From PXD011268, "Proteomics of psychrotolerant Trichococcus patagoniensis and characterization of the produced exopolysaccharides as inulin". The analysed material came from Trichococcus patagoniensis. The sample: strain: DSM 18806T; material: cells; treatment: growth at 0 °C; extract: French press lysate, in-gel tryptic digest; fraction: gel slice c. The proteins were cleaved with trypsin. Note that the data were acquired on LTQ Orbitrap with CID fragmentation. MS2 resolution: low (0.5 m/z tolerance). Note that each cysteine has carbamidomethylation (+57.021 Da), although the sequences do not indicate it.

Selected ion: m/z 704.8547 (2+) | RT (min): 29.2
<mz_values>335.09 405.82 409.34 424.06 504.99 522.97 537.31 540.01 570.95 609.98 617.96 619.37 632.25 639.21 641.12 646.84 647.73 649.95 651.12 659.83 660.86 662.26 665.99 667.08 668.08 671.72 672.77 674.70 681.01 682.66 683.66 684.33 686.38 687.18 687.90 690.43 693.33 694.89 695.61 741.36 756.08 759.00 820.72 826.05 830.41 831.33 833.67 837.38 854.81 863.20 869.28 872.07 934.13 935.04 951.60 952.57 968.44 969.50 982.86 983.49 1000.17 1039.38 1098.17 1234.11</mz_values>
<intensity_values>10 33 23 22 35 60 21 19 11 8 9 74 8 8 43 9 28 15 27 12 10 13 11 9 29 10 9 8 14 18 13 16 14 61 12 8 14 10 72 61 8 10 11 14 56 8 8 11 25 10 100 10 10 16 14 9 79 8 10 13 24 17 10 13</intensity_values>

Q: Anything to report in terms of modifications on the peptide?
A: Nope.

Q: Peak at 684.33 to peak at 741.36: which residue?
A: Between the peaks lies a gap of 57.03, matching glycine (G), for which the residue mass is 57.02.

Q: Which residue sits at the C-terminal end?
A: R = arginine.

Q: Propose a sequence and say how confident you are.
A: NGPTAVQGFQFSR
Posterior probability: 99%

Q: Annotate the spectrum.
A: 869.28 -> y7 | 968.44 -> y8 | 619.37 -> y11²⁺ | 695.61 -> p-H2O²⁺ | 741.36 -> y6 | 668.08 -> b7 | 647.73 -> y12²⁺ | 651.12 -> b7-NH3 | 409.34 -> y3 | 424.06 -> b5-NH3 | 537.31 -> y4 | 540.01 -> b6 | 1039.38 -> y9 | 684.33 -> y5 | 570.95 -> y10²⁺ | 969.50 -> y8+i

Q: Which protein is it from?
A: Putative competence-damage inducible protein (cinA, A0A2T5ILK9), residues 378 to 390.

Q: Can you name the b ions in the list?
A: b6 and b7.